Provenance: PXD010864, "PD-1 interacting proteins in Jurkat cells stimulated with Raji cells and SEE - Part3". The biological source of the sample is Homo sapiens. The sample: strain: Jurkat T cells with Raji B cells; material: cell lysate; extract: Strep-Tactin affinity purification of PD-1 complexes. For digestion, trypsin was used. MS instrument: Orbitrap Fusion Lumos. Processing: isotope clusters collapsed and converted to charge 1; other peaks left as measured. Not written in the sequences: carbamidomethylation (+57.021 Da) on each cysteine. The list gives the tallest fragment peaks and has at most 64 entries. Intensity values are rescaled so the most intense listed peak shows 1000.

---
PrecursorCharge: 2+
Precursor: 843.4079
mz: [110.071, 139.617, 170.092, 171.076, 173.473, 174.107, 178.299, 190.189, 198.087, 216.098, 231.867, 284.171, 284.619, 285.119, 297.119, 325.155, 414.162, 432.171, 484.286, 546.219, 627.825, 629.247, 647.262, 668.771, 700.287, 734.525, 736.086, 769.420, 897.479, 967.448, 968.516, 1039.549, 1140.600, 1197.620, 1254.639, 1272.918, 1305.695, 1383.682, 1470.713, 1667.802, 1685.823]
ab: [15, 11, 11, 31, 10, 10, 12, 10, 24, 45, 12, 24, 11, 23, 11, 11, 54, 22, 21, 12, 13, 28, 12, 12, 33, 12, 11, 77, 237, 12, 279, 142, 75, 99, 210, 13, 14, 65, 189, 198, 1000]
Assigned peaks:
* 1254.639 = y10+
* 1470.713 = y12+
* 1383.682 = y11+
* 414.162 = b4-H2O+
* 216.098 = b2+
* 198.087 = b2-H2O+
* 284.171 = y2+
* 285.119 = b3-H2O+
* 432.171 = b4+
* 110.071 = immonium H
* 627.825 = y10++
Leading candidate: SQSEIQESQEKQHK (confidence 0.75)
Neutral mass: 1684.801 Da